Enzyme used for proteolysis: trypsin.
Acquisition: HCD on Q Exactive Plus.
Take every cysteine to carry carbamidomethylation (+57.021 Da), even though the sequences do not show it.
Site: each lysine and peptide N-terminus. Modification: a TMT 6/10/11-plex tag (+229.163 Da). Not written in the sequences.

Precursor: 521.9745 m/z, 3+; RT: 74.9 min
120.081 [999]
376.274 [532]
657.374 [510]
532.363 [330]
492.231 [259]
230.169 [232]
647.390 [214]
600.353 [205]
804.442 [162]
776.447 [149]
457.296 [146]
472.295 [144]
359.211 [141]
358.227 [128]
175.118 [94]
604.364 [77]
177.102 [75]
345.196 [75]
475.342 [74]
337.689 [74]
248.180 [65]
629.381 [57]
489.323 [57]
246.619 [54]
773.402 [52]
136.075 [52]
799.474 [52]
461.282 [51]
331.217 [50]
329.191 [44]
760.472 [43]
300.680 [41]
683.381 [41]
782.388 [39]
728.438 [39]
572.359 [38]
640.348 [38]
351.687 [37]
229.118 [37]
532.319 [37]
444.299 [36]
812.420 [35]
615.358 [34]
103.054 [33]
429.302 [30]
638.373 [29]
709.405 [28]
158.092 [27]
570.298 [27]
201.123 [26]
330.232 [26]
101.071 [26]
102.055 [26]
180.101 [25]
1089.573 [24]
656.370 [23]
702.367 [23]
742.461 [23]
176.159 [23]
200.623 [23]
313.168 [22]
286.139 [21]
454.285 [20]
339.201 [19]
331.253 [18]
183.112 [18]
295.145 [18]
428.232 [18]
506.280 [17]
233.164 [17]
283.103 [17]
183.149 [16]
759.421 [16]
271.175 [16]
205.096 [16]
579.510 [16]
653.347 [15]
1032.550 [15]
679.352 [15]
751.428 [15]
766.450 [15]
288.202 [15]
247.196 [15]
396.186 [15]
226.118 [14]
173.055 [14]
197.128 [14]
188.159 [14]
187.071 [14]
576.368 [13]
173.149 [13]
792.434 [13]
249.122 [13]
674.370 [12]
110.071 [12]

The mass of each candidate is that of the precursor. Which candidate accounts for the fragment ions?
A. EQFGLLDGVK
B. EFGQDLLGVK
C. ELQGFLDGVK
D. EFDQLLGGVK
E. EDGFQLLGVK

It is C, ELQGFLDGVK. The counts of b and y ions that match are 9 for A, 7 for B, 12 for C, 7 for D and 6 for E.

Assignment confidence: high
Matched peaks: immonium F = 120.08 | y_1 = 376.27 | b_4 = 657.37 | y_3 = 532.36 | cleaved tag = 230.17 | y_4 = 647.39 | b_3 = 600.35 | b_5 = 804.44 | a_5 = 776.45 | b_2 = 472.30 | b_1 = 359.21 | int. GF-CO = 177.10 | y_2 = 475.34 | y_4-H2O = 629.38 | a_1 = 331.22 | y_5 = 760.47 | a_3 = 572.36 | b_4-NH3 = 640.35 | int. LD = 229.12 | a_2 = 444.30 | int. LD-CO = 201.12 | immonium Q = 101.07 | immonium E = 102.06 | b_8 = 1089.57 | y_5-H2O = 742.46 | int. LDG = 286.14 | int. GF = 205.10 | b_7 = 1032.55 | int. DG = 173.06